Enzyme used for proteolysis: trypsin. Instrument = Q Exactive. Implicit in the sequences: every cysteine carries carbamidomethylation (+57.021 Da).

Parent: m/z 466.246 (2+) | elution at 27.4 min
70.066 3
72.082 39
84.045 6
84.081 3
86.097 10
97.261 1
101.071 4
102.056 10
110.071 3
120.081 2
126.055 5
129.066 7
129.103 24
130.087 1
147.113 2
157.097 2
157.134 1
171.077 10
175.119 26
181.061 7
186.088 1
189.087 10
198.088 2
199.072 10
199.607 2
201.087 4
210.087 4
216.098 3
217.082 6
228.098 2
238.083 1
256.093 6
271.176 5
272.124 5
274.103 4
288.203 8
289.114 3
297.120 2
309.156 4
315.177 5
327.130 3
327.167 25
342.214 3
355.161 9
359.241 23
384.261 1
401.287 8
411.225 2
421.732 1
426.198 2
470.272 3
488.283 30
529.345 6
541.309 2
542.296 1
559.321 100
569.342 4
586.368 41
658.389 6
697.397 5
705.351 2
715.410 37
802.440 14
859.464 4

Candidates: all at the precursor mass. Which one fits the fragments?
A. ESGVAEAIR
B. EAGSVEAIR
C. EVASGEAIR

Option A: ESGVAEAIR.

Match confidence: 0.99
Peak assignments:
559.321 y5
72.082 imm V
715.410 y7
488.283 y4
175.119 y1
129.103 GV-CO internal
359.241 y3
802.440 y8
102.056 a1
86.097 imm L/I
189.087 a2
199.072 b2-H2O
355.161 b4-H2O
288.203 y2
217.082 b2
658.389 y6
256.093 b3-H2O
84.045 imm E-H2O
272.124 AEA internal
697.397 y7-H2O
271.176 y2-NH3
274.103 b3
201.087 AE internal
342.214 y3-NH3
470.272 y4-H2O
541.309 y5-H2O
157.097 GV internal
426.198 b5-H2O
542.296 y5-NH3
Another precursor seems to contribute: AGSEGQLLR, 2+, precursor 465.75. Ions: b2 129.066, b3 216.098, y3 401.287, y4 529.345, y5 586.368, y8 859.464